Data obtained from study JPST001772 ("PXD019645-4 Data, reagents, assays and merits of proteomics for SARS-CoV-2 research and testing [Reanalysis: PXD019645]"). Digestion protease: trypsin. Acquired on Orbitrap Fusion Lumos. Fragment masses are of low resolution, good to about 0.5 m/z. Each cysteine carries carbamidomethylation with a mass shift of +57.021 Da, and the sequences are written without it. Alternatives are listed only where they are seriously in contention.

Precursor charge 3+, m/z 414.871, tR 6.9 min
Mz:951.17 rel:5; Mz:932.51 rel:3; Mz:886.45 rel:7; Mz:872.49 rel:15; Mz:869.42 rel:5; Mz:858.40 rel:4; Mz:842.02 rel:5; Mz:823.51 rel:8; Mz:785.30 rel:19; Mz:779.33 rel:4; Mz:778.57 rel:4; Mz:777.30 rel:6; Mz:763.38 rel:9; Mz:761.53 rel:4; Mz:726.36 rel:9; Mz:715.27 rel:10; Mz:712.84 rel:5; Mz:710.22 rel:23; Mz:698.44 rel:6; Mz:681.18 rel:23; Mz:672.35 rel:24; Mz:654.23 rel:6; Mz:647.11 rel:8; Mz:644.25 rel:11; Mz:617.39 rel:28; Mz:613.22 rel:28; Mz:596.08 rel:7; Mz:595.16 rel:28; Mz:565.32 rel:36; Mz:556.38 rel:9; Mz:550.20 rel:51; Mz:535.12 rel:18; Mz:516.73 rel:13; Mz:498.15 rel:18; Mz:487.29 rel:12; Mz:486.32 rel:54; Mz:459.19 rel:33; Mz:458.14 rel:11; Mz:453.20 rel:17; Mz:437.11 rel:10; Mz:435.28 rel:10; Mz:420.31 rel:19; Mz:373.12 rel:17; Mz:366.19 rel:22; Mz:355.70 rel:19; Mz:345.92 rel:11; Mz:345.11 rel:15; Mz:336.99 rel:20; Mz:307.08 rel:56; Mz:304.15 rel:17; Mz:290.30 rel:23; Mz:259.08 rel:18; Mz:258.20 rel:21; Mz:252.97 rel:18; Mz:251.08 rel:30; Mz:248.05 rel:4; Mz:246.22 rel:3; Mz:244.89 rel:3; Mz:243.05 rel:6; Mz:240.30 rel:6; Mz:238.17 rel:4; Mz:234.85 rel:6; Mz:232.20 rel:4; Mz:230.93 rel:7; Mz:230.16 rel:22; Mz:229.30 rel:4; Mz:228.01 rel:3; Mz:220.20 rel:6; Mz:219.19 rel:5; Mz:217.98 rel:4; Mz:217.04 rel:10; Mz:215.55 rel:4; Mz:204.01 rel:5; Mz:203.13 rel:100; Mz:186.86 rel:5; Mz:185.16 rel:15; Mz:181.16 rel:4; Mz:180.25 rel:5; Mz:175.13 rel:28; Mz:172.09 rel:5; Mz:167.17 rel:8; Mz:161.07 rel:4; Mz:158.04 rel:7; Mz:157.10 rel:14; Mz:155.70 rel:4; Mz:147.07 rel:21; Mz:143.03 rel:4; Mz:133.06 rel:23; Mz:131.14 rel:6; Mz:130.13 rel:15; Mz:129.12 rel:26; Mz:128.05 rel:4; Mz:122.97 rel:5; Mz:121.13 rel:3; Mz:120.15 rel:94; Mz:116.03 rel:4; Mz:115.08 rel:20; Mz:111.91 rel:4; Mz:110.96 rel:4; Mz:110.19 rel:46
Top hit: IPCSLHDLCK (0.99)
Modified residues: only the fixed ones | Matched intensity: 23% | Bond coverage: 9 of 9 | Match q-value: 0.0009 | Precursor neutral mass: 1241.591 Da
Peaks accounted for:
110.19  H immonium
129.12  y1-H2O+
147.07  y1+
307.08  y2+
336.99  y5++
420.31  y3+
437.11  y7++
458.14  b4+
516.73  y8++
535.12  y4+
565.32  y9++
672.35  y5+
785.30  y6+
823.51  b7+
872.49  y7+